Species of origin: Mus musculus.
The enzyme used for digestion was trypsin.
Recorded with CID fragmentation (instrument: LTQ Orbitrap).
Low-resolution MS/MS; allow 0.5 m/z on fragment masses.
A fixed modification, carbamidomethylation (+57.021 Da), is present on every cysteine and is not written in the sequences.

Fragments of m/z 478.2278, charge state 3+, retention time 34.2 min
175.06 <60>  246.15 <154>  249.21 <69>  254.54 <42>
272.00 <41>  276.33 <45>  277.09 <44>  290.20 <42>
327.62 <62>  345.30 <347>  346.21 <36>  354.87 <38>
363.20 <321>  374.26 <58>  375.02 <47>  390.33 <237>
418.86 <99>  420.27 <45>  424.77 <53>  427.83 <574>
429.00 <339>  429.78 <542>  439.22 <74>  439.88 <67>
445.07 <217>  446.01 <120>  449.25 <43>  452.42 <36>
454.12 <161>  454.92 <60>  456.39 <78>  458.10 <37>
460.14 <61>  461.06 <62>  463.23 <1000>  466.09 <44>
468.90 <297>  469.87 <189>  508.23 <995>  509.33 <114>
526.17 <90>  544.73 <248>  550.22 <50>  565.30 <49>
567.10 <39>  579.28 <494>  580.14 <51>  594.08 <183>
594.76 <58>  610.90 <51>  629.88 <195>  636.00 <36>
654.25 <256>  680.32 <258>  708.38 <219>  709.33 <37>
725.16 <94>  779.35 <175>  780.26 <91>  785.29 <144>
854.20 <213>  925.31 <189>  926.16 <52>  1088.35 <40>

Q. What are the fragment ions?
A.
175.06 y1 +R
246.15 y2 +A
345.30 y3 +V
508.23 y4 +Y
579.28 y5 +A
290.20 y5²⁺
708.38 y6 +E
779.35 y7 +A
390.33 y7²⁺
610.90 y11²⁺
526.17 b5
654.25 b6 +Q
327.62 b6²⁺
725.16 b7 +A
363.20 b7²⁺
854.20 b8 +E
427.83 b8²⁺
925.31 b9 +A
463.23 b9²⁺
1088.35 b10 +Y
544.73 b10²⁺
594.08 b11²⁺ +V
629.88 b12²⁺ +A
418.86 b8-H2O²⁺
454.12 y8²⁺ or b9-H2O²⁺
509.33 y4 M+1
580.14 y5 M+1
709.33 y6 M+1
780.26 y7 M+1
926.16 b9 M+1

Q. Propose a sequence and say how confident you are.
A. PDPDTQAEAYVAR
Probability: 0.99

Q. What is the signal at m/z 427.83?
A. The annotation at m/z 427.83 is b8²⁺, which stands for the first 8 residues (PDPDTQAE), charge 2+.

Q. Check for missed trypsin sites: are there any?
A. None.